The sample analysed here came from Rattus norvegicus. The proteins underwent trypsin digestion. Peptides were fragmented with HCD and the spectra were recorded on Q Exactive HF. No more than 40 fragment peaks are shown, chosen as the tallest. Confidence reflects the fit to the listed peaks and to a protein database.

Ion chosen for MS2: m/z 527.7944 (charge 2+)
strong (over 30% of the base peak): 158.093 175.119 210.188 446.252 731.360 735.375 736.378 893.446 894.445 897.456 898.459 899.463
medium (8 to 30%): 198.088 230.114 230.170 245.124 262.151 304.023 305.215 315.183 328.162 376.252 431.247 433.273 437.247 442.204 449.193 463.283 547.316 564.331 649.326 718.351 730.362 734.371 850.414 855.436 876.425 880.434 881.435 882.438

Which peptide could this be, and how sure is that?
#1 [TMTpro]-TGTTQSR - confident

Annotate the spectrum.
- 158.093: y1-NH3+
- 175.119: y1+
- 245.124: y2-NH3+
- 262.151: y2+
- 305.215: whole tag
- 463.283: b2+
- 564.331: b3+
- 649.326: y6+

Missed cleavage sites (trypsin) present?
Missed cleavages: none.

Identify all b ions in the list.
b2 and b3.

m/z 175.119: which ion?
That's y1+ at m/z 175.119, in other words the last residue (R), charge 1+.

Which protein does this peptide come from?
PDZ and LIM domain protein 5 (Pdlim5, Q62920), residues 275 to 281.